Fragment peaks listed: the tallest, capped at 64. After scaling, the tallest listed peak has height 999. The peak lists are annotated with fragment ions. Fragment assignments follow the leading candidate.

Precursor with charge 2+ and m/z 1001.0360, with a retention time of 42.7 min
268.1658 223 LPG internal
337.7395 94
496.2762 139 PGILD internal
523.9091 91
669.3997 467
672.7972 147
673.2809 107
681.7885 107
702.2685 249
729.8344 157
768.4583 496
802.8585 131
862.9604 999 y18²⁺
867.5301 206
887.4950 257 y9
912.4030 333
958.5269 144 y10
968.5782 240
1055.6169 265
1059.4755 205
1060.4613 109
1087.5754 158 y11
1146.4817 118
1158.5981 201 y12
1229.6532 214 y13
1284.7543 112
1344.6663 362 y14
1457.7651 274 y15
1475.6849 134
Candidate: YLPGILDAAEAGADLVLGSR
Posterior probability: 90%
PTMs: none
Calculated monoisotopic mass: 2000.0579 Da
Matched intensity: 44%
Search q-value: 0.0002
Neutral mass: 2000.057 Da
Residues whose order the peaks leave open: Y1-L2, P3-I5, G12-R20
Likely also present: RDDAEDPIFSDTLELDLSTVVPSLAGPK (3+), giving b6 702.2685, y8 768.4583, y9 867.5301, b8 912.4030, y10 968.5782, b9 1059.4755

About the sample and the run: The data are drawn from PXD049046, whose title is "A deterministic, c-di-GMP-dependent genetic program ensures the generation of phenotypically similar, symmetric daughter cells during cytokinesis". organism=Myxococcus xanthus. Protein cleavage by trypsin. The mass spectrometer used was Orbitrap Exploris 480, with HCD as the fragmentation method.